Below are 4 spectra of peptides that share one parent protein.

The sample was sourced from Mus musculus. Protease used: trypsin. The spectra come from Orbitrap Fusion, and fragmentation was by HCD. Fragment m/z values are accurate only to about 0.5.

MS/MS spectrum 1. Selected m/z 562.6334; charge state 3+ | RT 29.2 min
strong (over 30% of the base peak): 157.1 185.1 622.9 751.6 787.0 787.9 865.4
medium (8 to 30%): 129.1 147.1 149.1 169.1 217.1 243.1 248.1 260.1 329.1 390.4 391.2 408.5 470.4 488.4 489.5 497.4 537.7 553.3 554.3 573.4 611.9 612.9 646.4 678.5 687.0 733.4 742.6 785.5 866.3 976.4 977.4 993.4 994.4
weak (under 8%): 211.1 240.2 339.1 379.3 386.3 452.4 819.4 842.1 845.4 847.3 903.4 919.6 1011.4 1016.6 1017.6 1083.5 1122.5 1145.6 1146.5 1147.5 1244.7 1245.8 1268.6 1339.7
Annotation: y1 147.1 | y7 903.4 | y8 1016.6 | y9 1145.6 | y9(2+) 573.4 | y10 1244.7 | y10(2+) 622.9 | y11(2+) 687.0 | y12(2+) 751.6 | y13(2+) 787.0 | b2 185.1 | y1-H2O 129.1 | y2-NH3 217.1 | y12-H2O(2+) 742.6 | a2 157.1 | y8 isotope 1017.6 | y9 isotope 1146.5
Possible sequences:
1) IAEQVEIFHQEKSK [0.99]

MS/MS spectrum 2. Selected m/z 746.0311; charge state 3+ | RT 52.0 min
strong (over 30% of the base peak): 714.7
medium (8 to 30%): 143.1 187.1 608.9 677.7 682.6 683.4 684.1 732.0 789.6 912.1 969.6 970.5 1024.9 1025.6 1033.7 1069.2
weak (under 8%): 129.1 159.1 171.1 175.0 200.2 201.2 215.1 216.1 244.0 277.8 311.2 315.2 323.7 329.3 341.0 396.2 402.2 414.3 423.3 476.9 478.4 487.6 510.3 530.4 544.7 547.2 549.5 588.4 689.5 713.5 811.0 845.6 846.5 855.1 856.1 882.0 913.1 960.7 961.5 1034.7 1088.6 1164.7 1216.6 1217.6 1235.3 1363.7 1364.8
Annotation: y1 175.0 | y3 402.2 | y4 530.4 | y6 845.6 | y8 1088.6 | y9 1216.6 | y9(2+) 608.9 | y10 1363.7 | y10(2+) 682.6 | y11(2+) 732.0 | y13(2+) 855.1 | y14(2+) 912.1 | y15(2+) 969.6 | y16(2+) 1033.7 | y16(3+) 689.5 | y17(2+) 1069.2 | b2 171.1 | b4 414.3 | b5-H2O 510.3 | a2 143.1 | b13(2+) or y12(2+) 789.6 | y16-H2O(2+) or y16-NH3(2+) 1024.9 | W immonium 159.1 | y6 isotope 846.5 | y9 isotope 1217.6 | y10 isotope 1364.8
Possible sequences:
1) VAQDNMDVFKDQWEKQVR [0.99]

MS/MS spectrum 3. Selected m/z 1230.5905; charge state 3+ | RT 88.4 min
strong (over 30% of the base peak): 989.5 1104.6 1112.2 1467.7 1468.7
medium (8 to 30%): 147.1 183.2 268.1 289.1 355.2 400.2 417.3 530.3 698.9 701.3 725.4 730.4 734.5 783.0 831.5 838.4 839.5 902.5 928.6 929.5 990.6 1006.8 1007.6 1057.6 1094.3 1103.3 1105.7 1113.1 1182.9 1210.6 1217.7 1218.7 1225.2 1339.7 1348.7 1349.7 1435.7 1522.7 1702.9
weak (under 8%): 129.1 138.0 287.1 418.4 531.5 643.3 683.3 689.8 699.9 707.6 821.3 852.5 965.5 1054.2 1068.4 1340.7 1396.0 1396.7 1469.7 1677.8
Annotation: y1 147.1 | y3 289.1 | y4 417.3 | y5 530.3 | y6 643.3 | y7 730.4 | y8 831.5 | y9 902.5 | y10 989.5 | y11 1104.6 | y12 1217.7 | y13 1348.7 | y14 1435.7 | y15 1522.7 | y21(2+) 1006.8 | y23(2+) 1112.2 | b3 287.1 | b4 400.2 | b7 725.4 | b8 838.4 | b12 1210.6 | b13 1339.7 | b14 1396.7 | b14(2+) 698.9 | b15 1467.7 | b15(2+) 734.5 | b16(2+) 783.0 | b17 1677.8 | y1-H2O 129.1 | b8-NH3 821.3 | y4 isotope 418.4 | y5 isotope 531.5 | y10 isotope 990.6 | y11 isotope 1105.7 | y12 isotope 1218.7 | b13 isotope 1340.7 | y13 isotope 1349.7 | b15 isotope 1468.7
Possible sequences:
1) ASQLSTHLPTCAEGAPIGSGSSDSSMLDSATSLIQAAK [0.99]

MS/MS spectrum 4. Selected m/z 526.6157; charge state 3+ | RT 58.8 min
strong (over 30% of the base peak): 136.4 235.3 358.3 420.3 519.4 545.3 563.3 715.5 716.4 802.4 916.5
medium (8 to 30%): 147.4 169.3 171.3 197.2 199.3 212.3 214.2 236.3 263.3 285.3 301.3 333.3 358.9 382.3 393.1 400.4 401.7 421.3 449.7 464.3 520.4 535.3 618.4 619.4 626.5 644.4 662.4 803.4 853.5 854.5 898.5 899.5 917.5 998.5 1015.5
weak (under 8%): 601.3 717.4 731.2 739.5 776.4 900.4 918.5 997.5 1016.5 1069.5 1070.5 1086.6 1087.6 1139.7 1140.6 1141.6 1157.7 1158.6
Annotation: y2 333.3 | y3 420.3 | y4 519.4 | y5 618.4 | y6 715.5 | y6(2+) 358.3 | y7 802.4 | y7(2+) 401.7 | y8 916.5 | y9 1015.5 | y10 1086.6 | y11 1157.7 | b2 263.3 | b6 563.3 | b7 662.4 | b8 776.4 | b12 1158.6 | y5-NH3 601.3 | y8-NH3 899.5 | y9-H2O 997.5 | b6-H2O 545.3 | b7-H2O 644.4 | a2 235.3 | a5 464.3 | Y immonium 136.4 | y4 isotope 520.4 | y5 isotope 619.4 | y7 isotope 803.4 | y8-NH3 isotope 900.4 | y8 isotope 917.5 | y9 isotope 1016.5 | y10 isotope 1087.6
Possible sequences:
1) VYGTAAVNSPVVSWK [0.99]

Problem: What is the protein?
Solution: Catenin alpha-2 (Ctnna2, Q61301).

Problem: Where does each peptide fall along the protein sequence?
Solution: VAQDNMDVFKDQWEKQVR (477-494), IAEQVEIFHQEKSK (683-696), ASQLSTHLPTCAEGAPIGSGSSDSSMLDSATSLIQAAK (833-870), VYGTAAVNSPVVSWK (893-907).

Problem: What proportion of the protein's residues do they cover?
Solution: Of 953 residues, they cover 85 (9%).